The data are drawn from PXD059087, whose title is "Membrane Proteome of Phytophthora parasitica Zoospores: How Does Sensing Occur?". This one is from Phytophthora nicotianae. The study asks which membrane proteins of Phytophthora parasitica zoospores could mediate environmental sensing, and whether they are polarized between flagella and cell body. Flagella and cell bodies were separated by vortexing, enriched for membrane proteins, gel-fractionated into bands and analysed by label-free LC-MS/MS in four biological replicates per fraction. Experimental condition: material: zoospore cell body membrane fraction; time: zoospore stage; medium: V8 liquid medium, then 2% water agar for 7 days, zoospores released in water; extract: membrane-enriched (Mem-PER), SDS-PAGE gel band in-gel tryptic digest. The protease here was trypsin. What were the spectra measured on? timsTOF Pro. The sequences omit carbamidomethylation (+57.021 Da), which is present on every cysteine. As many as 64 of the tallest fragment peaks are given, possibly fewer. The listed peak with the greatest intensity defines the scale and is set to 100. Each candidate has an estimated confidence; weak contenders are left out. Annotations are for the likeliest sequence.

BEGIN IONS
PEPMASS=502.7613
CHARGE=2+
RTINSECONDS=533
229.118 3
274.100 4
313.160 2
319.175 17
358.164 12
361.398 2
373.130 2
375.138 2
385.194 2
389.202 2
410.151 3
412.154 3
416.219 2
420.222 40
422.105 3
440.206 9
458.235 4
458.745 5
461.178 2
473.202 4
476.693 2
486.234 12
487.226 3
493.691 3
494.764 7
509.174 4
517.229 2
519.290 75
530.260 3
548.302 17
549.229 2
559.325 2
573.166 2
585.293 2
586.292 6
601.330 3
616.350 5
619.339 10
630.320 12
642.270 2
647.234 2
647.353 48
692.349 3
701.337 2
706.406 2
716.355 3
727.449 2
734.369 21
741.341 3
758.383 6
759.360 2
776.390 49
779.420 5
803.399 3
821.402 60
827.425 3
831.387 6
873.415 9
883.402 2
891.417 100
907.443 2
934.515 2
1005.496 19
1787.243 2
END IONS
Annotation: b2 (229.118); y3 (319.175); b3 (358.164); internal QVTS (416.219); y4 (420.222); y5 (519.290); b5 (585.293); y6-NH3 (630.320); y6 (647.353); y7-H2O (758.383); y7-NH3 (759.360); y7 (776.390); y8-H2O (873.415); y8 (891.417)
Sequence: IDEQVTSGR
Posterior probability: 0.90
PTMs: none; Formula: C40H69N13O17; Precursor error: +14.5 ppm; Share of listed intensity explained: 58%; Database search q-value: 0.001; Precursor neutral mass: 1003.508 Da; Order not fixed by the main ion series: S7-R9